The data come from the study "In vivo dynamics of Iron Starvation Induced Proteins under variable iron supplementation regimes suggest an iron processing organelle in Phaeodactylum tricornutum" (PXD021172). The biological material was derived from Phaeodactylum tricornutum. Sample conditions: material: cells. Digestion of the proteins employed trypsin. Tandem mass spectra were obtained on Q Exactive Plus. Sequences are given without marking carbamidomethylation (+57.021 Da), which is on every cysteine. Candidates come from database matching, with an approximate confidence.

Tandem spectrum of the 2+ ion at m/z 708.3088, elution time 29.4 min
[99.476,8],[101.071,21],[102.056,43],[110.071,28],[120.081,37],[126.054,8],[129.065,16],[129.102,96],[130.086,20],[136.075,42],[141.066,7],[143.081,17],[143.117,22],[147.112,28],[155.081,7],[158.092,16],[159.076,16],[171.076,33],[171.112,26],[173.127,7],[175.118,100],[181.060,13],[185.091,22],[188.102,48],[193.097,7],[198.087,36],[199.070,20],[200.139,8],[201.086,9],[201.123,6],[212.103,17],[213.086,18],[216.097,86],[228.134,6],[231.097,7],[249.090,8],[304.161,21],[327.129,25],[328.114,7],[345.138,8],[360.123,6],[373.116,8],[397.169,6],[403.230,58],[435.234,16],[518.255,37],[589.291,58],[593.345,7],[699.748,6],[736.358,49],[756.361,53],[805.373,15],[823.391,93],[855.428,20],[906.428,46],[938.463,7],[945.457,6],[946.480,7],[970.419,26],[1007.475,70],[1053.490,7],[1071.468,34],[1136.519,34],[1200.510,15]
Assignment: NTETM(ox)SFADVER - firm
Monoisotopic mass: 1414.6035 Da
Error: -0.3 ppm
Bonds covered: 10 of 11
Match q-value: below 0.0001
Measured neutral mass: 1414.603 Da
Order not shown by the fragments: N1-T2
Ions assigned:
y1 175.118
y7 823.391
b2 216.097
y9-64 1007.475
y5 589.291
y3 403.230
y6 736.358
a2 188.102
y8-64 906.428
E immonium 102.056
F immonium 120.081
y4 518.255
b2-18 198.087
y10-64 1136.519
y9 1071.468
y8 970.419
b3-18 327.129
y2 304.161
b2-17 199.070
TE-18 internal 213.086
y1-17 158.092
y7-18 805.373
y10 1200.510
TM(ox) internal 249.090
b3 345.138
b3-17 328.114
TE internal 231.097